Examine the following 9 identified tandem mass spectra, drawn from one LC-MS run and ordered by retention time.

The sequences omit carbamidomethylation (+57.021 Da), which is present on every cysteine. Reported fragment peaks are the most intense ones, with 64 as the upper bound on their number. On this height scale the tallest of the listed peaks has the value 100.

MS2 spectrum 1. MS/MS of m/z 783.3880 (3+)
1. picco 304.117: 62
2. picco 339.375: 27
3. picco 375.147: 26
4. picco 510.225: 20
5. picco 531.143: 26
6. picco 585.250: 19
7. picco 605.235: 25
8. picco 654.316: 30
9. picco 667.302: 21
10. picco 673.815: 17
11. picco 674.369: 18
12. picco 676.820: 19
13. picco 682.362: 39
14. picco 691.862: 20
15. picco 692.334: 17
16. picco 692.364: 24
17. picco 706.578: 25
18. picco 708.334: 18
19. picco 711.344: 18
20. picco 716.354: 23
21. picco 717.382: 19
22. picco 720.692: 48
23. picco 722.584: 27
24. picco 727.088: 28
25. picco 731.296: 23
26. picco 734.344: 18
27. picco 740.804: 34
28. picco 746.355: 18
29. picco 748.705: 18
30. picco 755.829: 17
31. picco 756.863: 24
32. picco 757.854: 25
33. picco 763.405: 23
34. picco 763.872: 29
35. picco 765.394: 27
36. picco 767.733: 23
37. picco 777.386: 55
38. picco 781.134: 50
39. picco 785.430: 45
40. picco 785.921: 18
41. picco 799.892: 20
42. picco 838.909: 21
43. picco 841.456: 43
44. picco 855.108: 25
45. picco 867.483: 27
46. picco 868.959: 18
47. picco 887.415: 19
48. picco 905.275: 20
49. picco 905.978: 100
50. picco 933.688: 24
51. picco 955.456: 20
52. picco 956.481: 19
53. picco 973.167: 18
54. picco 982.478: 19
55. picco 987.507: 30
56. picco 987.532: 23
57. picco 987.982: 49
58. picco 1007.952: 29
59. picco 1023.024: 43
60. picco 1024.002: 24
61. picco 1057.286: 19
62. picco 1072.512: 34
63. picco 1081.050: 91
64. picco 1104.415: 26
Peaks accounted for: y6 at 765.394; y11^2+ at 691.862; y14^2+ at 841.456; y15^2+ at 905.978; y16^2+ at 987.507; y17^2+ at 1023.024; y18^3+ at 720.692; b3 at 304.117; b4 at 375.147; b12^2+ at 654.316; p-H2O^3+ at 777.386; y11^2+ isotope at 692.364
Candidates, best first:
1) STDAYELSVANRLYGEKEFR, probable
Intensity explained: 28%
Bond coverage: 8 of 19
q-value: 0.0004
Order not shown by the fragments: S1-T2, L7-V9, A10-R12, L13-Y14, G15-R20

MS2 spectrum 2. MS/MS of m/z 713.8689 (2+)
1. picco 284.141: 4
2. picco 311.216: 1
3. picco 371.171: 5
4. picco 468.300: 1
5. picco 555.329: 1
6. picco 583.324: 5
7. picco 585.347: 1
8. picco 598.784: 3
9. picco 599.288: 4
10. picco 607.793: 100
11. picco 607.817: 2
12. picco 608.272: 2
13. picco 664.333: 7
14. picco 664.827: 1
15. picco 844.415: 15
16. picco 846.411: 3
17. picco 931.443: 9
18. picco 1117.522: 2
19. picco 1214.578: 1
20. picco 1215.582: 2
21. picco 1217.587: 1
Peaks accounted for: y7 at 844.415; y8 at 931.443; y9 at 1117.522; y10 at 1214.578; y10^2+ at 607.793; y11^2+ at 664.333; b5 at 583.324; y10-H2O^2+ at 598.784; a5 at 555.329; int. PW at 284.141; int. PWS at 371.171; y10-H2O^2+ isotope at 599.288; y10 isotope at 1215.582
Candidates, best first:
1) VLPWSPEEVNTR, probable
Intensity explained: 93%
Bond coverage: 5 of 11
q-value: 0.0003
Order not shown by the fragments: P6-R12

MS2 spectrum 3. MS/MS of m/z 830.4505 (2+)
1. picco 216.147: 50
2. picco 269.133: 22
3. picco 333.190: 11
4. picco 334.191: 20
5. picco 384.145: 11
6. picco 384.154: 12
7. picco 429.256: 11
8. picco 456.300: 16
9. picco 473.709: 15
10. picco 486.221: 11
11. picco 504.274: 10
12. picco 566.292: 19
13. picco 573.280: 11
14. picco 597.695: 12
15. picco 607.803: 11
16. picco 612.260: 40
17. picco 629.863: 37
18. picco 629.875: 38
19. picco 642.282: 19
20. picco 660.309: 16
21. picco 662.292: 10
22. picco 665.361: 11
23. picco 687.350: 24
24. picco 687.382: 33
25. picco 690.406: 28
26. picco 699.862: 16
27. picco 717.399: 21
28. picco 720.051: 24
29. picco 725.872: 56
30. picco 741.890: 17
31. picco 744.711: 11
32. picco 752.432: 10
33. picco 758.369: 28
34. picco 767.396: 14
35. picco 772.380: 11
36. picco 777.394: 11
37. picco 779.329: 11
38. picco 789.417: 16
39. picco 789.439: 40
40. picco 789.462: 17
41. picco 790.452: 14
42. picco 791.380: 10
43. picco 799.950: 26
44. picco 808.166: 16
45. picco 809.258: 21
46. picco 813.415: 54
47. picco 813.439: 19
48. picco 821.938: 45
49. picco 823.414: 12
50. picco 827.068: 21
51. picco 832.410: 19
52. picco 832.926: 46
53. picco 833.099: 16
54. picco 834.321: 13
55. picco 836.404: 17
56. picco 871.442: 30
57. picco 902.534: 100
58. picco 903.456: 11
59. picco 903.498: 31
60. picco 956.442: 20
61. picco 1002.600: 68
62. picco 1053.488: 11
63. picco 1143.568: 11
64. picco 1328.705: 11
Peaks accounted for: y3 at 333.190; y7 at 789.439; y8 at 902.534; y11^2+ at 629.875; y12^2+ at 687.382; b8 at 758.369; b9 at 871.442; b5-H2O at 384.154; b7-NH3 at 642.282; p-NH3^2+ at 821.938
Candidates, best first:
1) GAGTDEKVLTEIIASR, probable
Intensity explained: 25%
Bond coverage: 5 of 15
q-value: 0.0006
Protein match: Annexin A5 (ANXA5, P81287)
Order not shown by the fragments: G1-T4, E6-V8, T10-I13, A14-R16

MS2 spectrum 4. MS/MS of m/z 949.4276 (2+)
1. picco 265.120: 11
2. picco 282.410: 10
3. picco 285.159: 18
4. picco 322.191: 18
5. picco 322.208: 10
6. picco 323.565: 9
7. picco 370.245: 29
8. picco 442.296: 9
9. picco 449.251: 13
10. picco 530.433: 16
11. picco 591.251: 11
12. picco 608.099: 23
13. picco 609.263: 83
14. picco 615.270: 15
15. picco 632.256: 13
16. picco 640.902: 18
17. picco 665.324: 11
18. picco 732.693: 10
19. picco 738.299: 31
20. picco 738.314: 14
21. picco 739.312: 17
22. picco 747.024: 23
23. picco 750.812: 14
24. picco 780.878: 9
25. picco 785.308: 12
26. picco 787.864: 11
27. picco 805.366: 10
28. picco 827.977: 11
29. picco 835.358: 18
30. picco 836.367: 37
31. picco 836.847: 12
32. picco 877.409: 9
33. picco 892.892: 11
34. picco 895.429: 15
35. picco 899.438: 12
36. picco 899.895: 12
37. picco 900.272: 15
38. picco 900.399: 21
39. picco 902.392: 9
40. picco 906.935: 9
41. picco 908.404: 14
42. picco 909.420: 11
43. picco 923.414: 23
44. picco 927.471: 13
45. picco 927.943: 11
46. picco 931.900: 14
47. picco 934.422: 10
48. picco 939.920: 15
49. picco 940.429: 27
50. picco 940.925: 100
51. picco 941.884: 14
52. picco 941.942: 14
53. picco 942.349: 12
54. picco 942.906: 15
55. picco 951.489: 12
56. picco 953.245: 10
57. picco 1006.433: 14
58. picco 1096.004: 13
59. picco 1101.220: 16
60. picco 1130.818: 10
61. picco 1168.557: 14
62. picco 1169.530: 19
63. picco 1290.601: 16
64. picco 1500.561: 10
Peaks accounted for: y2 at 322.191; y5 at 609.263; y6 at 738.299; y8 at 908.404; y10 at 1169.530; y13^2+ at 750.812; y16^2+ at 899.895; b3 at 285.159; y5-H2O at 591.251; p-H2O^2+ at 940.429; p-NH3^2+ at 940.925; y16^2+ isotope at 900.399
Candidates, best first:
1) VQGLCGNFNGLEGDDFR, confident
Intensity explained: 34%
Bond coverage: 8 of 16
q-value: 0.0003
Order not shown by the fragments: Q2-G3, C5-N7, F8-N9, G10-L11, G13-D15, F16-R17

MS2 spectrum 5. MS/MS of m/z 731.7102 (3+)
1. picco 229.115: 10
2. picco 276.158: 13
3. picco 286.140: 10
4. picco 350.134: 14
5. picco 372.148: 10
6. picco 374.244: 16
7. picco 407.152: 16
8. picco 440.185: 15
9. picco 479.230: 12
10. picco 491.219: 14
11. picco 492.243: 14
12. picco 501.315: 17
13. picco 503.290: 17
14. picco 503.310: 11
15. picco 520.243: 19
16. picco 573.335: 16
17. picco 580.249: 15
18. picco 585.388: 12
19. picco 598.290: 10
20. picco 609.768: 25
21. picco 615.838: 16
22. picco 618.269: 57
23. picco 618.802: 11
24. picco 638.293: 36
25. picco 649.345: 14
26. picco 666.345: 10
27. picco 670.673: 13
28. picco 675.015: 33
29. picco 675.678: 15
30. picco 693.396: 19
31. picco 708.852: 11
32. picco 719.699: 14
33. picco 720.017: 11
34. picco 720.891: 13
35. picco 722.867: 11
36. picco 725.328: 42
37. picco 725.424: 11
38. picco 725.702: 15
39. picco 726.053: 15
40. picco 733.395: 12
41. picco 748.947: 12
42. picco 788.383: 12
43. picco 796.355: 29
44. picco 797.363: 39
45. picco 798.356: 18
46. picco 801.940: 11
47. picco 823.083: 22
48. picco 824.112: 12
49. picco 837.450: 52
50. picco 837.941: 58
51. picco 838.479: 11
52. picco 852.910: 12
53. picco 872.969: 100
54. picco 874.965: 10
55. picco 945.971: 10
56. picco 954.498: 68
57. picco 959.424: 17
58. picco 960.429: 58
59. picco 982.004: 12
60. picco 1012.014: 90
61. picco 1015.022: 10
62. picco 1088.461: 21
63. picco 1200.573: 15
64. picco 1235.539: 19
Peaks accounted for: y2 at 276.158; y12^2+ at 693.396; y14^2+ at 837.450; y15^2+ at 872.969; y16^2+ at 954.498; y17^2+ at 1012.014; y17^3+ at 675.015; b3 at 286.140; b5 at 520.243; b18-H2O^2+ at 1015.022; a5 at 492.243; p-H2O^3+ at 725.702; int. DYA at 350.134
Candidates, best first:
1) GLDYACQQGVLTLQKELEK, probable
Intensity explained: 33%
Bond coverage: 6 of 18
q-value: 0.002
Protein match: Bactericidal permeability-increasing protein (BPI, P17453)
Order not shown by the fragments: G1-L2, C6-Q7, Q8-L17, E18-K19

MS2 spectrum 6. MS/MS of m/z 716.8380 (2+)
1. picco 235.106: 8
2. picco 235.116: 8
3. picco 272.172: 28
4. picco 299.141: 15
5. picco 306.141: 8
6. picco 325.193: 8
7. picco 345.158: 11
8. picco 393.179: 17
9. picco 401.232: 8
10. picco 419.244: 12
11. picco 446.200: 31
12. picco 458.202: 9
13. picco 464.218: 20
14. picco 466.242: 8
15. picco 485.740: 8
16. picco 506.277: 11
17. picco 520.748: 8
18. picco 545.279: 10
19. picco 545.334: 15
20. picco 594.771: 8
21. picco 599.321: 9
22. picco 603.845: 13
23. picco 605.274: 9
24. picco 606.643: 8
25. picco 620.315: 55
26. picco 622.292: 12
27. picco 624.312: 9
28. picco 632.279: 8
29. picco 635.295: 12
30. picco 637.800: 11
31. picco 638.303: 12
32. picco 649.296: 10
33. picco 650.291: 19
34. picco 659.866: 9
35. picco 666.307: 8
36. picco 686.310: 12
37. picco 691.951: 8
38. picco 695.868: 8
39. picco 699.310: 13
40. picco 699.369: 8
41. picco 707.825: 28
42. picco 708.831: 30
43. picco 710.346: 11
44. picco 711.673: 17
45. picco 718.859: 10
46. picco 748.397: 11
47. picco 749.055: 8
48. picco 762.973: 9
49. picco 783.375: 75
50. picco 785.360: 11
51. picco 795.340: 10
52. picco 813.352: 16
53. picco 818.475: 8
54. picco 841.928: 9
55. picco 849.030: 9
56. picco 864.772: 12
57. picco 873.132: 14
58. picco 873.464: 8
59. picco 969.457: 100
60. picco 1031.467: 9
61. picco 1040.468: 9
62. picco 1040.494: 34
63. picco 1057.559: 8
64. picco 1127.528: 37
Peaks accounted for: y2 at 272.172; y3 at 419.244; y4 at 506.277; y5 at 620.315; y6 at 783.375; y7 at 969.457; y8 at 1040.494; y8^2+ at 520.748; y9 at 1127.528; y10^2+ at 637.800; y11^2+ at 666.307; b3 at 306.141; b4 at 393.179; b5 at 464.218; b6 at 650.291; b7 at 813.352; y3-H2O at 401.232; b5-H2O at 446.200; b6-H2O at 632.279; b7-H2O at 795.340; a7 at 785.360; p-H2O^2+ at 707.825; int. FS at 235.106; int. SAW at 345.158; y10^2+ isotope at 638.303
Candidates, best first:
1) TGFSAWYNSFPR, confident
Intensity explained: 59%
Bond coverage: 10 of 11
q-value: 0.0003
Order not shown by the fragments: P11-R12

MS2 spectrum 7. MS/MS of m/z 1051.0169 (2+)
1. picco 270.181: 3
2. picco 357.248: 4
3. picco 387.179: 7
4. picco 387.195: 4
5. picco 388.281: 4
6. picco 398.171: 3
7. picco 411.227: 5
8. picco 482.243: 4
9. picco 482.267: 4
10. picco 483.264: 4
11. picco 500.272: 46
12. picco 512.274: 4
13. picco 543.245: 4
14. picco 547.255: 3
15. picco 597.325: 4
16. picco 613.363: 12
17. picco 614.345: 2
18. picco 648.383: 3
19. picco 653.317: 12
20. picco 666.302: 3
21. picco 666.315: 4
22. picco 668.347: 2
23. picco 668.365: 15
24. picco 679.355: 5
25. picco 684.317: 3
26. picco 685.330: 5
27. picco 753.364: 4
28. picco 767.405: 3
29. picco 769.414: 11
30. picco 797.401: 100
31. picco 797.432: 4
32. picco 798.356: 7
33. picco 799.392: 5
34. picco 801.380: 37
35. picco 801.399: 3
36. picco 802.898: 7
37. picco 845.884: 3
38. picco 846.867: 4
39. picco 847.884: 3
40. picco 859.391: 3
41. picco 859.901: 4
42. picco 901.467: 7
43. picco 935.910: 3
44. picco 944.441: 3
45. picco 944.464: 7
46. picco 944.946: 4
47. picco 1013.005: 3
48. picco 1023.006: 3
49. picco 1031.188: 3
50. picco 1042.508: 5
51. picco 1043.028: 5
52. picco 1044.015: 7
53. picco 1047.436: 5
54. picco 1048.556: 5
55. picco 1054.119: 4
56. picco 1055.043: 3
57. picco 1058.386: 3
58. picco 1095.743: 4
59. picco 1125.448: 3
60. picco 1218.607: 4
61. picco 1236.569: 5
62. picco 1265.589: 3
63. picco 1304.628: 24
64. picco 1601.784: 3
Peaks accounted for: y5 at 613.363; y11 at 1304.628; y14 at 1601.784; y14^2+ at 801.380; b5 at 500.272; b6 at 597.325; b7 at 668.365; b8 at 797.401; b5-H2O at 482.267; a8 at 769.414; p-NH3^2+ at 1042.508
Candidates, best first:
1) ITGLDPAEPCFEGTPELVR, probable
Intensity explained: 54%
Bond coverage: 5 of 18
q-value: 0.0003
Order not shown by the fragments: I1-D5, P9-T14, P15-R19

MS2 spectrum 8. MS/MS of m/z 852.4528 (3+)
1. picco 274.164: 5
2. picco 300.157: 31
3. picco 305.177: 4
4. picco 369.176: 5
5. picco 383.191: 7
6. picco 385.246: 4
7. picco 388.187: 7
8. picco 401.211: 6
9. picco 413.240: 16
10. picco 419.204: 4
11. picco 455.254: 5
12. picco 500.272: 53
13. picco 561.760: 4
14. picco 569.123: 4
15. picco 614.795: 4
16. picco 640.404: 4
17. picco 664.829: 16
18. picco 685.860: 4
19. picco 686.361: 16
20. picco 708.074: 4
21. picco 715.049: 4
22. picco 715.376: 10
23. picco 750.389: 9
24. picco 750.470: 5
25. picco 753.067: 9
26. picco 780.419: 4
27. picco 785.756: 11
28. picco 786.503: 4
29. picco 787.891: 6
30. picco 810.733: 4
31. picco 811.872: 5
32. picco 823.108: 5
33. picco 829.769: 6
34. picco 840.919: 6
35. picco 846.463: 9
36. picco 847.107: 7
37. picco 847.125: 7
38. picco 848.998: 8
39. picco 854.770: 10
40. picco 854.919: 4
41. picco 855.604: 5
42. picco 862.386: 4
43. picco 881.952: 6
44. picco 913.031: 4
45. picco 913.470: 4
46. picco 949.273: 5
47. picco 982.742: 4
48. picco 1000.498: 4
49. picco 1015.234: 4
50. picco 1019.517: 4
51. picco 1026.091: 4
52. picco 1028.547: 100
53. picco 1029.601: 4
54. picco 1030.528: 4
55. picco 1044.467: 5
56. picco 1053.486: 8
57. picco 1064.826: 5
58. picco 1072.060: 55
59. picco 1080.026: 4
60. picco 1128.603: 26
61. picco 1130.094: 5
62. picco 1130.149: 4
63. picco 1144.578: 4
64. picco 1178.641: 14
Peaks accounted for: y13^2+ at 664.829; y15^2+ at 787.891; y20^2+ at 1028.547; y21^2+ at 1072.060; y22^2+ at 1128.603; y23^3+ at 785.756; b3 at 300.157; b4 at 413.240; b5 at 500.272; y4-NH3 at 388.187; a4 at 385.246
Candidates, best first:
1) AEVLSPVVSVFVPPRNSLSGDGNSK, probable
Intensity explained: 52%
Bond coverage: 6 of 24
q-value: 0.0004
Order not shown by the fragments: A1-E2, P6-V10, F11-V12, P13-K25

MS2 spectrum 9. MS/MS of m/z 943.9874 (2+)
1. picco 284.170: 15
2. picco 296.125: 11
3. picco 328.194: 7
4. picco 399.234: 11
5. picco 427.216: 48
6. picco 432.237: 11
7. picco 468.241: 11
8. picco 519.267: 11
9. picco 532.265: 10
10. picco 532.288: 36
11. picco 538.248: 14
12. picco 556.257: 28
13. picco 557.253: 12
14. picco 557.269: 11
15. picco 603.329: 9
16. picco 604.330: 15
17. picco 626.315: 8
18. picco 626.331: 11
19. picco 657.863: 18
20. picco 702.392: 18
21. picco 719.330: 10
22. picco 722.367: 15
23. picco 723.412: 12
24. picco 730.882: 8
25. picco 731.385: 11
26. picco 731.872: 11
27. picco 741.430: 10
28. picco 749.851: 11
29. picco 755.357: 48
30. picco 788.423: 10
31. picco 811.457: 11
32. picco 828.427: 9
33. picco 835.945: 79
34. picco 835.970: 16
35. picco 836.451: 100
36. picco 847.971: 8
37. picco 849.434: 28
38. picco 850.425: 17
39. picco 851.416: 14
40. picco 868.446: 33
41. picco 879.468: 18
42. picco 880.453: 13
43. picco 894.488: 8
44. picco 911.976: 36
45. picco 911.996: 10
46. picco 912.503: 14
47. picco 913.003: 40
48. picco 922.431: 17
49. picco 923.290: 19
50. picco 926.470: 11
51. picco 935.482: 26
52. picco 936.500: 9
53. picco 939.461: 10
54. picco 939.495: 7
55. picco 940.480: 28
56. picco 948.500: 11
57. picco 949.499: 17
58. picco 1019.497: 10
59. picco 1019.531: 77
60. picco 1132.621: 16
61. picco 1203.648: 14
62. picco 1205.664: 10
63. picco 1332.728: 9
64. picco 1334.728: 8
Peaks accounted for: y2 at 284.170; y4 at 532.288; y5 at 603.329; y6 at 702.392; y7 at 849.434; y8 at 948.500; y9 at 1019.531; y10 at 1132.621; y11 at 1203.648; y13^2+ at 730.882; y15^2+ at 835.945; y16^2+ at 879.468; b4 at 427.216; b5 at 556.257; b7 at 755.357; b8 at 868.446; b9 at 939.495; y13-NH3^2+ at 722.367; b3-H2O at 296.125; b5-H2O at 538.248; b8-H2O at 850.425; b8-NH3 at 851.416; p-NH3^2+ at 935.482; y13^2+ isotope at 731.385; y15^2+ isotope at 836.451
Candidates, best first:
1) (ac)-SSPLEQALAVM(ox)VATFHK, confident
Intensity explained: 58%
Bond coverage: 13 of 16
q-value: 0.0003
Protein match: Protein S100-A2 (S100A2, P10462)
Order not shown by the fragments: P3-L4, T14-F15, H16-K17

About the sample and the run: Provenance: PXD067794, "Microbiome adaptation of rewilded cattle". The sample originates from Bos taurus. Conditions of this sample: material: feces; setting: rewilded free-ranging herd, forest and coastal foraging; extract: microbial cell protein, in-gel tryptic digest. Enzyme: trypsin. The peptides were measured on timsTOF Pro.